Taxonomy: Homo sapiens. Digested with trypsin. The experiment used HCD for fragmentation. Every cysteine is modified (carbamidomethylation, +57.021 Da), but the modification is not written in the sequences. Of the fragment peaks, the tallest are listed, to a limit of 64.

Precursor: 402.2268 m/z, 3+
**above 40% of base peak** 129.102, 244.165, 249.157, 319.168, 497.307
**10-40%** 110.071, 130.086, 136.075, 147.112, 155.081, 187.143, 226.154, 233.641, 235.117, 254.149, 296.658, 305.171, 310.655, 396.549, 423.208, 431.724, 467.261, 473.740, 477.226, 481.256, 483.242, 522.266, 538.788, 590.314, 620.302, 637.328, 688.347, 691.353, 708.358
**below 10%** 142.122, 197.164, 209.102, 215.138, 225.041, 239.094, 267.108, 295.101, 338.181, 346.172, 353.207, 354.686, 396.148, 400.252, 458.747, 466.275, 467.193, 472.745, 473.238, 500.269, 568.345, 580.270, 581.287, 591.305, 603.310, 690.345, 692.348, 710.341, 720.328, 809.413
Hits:
- KIEEHAPGVPK | confident
PTMs: none
Formula: C54H89N15O16
Error: -2.2 ppm
Explained intensity: 63%
Observed mass: 1203.659 Da
Residues the ladder does not order: I2-E4
Peak identities:
147.112,y1 +K
244.165,y2 +P
400.252,y4 +GV
497.307,y5 +P
249.157,y5(2+)
568.345,y6 +A
353.207,y7(2+) +H
538.788,y10(2+) +IEE
500.269,b4
637.328,b5 +H
319.168,b5(2+)
708.358,b6 +A
354.686,b6(2+)
431.724,b8(2+) +PG
481.256,b9(2+) +V
129.102,y1-H2O
130.086,y1-NH3
226.154,y2-H2O
473.238,y9-H2O(2+)
483.242,b4-NH3
620.302,b5-NH3
310.655,b5-NH3(2+)
346.172,b6-NH3(2+)
423.208,b8-NH3(2+)
472.745,b9-NH3(2+)
396.549,parent-NH3(3+)
155.081,int PG
209.102,int HA
254.149,int PGV
267.108,int EH
396.148,int EEH
110.071,Imm-H